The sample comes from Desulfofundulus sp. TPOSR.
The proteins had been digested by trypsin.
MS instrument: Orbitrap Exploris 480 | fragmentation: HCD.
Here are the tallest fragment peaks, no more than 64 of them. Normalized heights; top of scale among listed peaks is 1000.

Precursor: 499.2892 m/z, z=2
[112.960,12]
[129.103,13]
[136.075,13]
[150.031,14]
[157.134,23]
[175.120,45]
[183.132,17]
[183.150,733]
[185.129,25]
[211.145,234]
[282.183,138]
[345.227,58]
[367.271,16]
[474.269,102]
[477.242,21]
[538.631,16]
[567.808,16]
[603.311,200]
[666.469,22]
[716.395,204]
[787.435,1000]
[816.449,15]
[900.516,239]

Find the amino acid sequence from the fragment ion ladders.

The precursor is at m/z 499.2892, its charge is 2+, and its neutral mass is 996.564 Da.

Starting from water plus a proton (19.018), the y series reads from the C-terminus:
y1 175.120: +156.102 = R
y3 345.227: +170.107 = possibly A + V, or G + L/I
y4 474.269: +129.042 = E
y5 603.311: +129.042 = E
y6 716.395: +113.084 = L/I
y7 787.435: +71.040 = A
y8 900.516: +113.081 = L/I
From the last y ion to the intact peptide (MH+): 97.06 = P

b series | from N-terminus | start H+ (1.007):
b2 211.145: +210.138 = possibly L/I + P
b3 282.183: +71.038 = A

Sequence with mass gaps: PLALEE<gap 170.107>R. Mass does not tell L from I, so L stands for either.

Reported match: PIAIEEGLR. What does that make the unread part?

- GL: calculated 170.106, observed 170.107
Calculated mass 996.560 Da; observed 996.564 Da.

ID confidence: 85%
Other contenders: PLALEEVAR, 10%
Peak labels (first sequence):
175.12: y1
345.23: y3
474.27: y4
603.31: y5
716.40: y6
787.44: y7
900.52: y8
211.15: b2
282.18: b3
183.15: a2
157.13: internal-IA-CO
185.13: internal-IA